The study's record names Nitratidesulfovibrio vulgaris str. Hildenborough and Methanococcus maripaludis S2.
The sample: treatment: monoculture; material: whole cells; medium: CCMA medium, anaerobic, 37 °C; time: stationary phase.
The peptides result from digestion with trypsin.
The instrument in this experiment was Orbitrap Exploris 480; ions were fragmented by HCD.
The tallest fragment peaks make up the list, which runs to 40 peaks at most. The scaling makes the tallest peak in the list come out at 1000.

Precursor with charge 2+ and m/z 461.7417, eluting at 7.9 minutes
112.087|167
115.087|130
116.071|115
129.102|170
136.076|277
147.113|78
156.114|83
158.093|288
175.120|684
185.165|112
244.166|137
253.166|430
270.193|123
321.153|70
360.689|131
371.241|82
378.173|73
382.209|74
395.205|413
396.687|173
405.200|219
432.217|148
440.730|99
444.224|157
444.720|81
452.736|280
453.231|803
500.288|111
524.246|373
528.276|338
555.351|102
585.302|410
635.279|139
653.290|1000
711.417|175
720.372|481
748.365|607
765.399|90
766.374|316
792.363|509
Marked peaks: y1 = 175.12, y3 = 395.21, y4 = 524.25, y5 = 653.29, y6^2 = 405.20, b2 = 270.19, b4 = 528.28, b5 = 585.30, b6 = 748.37, y1-NH3 = 158.09, y2-NH3 = 321.15, y5-H2O = 635.28, y6-NH3 = 792.36, y6-NH3^2 = 396.69, b2-NH3 = 253.17, b3-NH3 = 382.21, a3 = 371.24, a6 = 720.37, p-H2O^2 = 452.74, p-NH3^2 = 453.23, imm. R-NH3 = 112.09, imm. Y = 136.08
Candidates:
1) LREEGYR (very high, 99%)
Formula: C39H63N13O13; Calculated monoisotopic mass: 921.4668 Da; Intensity explained: 77%; Backbone bonds with an ion: 6 of 6; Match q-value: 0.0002; Protein: Phosphoenolpyruvate synthase (ppsA, Q6LY97); Position in protein: 589-595; Organism: Methanococcus maripaludis